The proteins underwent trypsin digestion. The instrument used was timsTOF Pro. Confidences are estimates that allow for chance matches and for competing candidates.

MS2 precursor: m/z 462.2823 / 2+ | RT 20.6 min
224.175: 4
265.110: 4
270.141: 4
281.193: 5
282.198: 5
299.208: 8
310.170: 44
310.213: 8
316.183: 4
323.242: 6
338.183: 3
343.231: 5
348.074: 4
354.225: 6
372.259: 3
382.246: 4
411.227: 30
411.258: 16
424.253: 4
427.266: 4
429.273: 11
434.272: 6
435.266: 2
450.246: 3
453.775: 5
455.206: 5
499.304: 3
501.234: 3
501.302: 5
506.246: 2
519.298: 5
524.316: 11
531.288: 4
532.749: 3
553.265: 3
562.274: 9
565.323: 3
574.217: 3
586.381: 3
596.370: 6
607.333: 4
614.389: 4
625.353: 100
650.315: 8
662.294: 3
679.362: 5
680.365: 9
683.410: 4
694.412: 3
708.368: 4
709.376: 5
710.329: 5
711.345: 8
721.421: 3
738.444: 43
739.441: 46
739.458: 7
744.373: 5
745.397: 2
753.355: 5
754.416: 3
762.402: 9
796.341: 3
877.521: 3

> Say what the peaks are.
{"b3-18": 281.193, "b3": 299.208, "y2": 310.170, "b4-18": 382.246, "y3": 411.227, "internal ITIT": 429.273, "p-17^2": 453.775, "y4": 524.316, "b6-18": 596.370, "y5-18": 607.333, "b6": 614.389, "y5": 625.353, "y6-17": 721.421, "y6": 738.444}

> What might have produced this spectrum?
GKITITYK
Probability: 0.99

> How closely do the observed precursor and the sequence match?
Error in ppm: +1.4 (calculated m/z 462.2817).